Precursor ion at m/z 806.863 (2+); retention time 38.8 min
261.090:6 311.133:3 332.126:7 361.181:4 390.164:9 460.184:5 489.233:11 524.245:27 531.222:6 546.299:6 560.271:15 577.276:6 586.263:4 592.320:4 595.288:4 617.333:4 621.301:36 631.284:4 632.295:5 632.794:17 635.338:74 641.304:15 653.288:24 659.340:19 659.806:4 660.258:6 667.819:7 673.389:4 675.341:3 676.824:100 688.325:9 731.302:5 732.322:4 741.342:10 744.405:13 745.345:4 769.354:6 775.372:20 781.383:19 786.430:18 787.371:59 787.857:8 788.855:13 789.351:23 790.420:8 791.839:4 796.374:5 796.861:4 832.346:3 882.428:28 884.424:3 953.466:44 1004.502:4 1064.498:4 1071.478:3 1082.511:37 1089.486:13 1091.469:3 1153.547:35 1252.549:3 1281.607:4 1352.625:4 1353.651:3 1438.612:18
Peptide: MEAQAEATKEYADR (high, 99%)
Modifications: none
Molecular formula: C66H105N19O26S
Assigned peaks:
- b2, 261.090
- b3, 332.126
- y3, 361.181
- b4, 460.184
- y4, 524.245
- b5, 531.222
- y10(2+), 577.276
- y11-H2O(2+), 632.295
- y11-NH3(2+), 632.794
- y11(2+), 641.304
- y5, 653.288
- b6, 660.258
- y12-H2O(2+), 667.819
- y12(2+), 676.824
- b7, 731.302
- y13(2+), 741.342
- y6, 781.383
- b8, 832.346
- y7, 882.428
- y8, 953.466
- y9-H2O, 1064.498
- b10-H2O, 1071.478
- y9, 1082.511
- b10, 1089.486
- y10, 1153.547
- b11, 1252.549
- y11, 1281.607
- b13, 1438.612

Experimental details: The digest was prepared with trypsin. These are CID spectra acquired on LTQ Orbitrap Velos.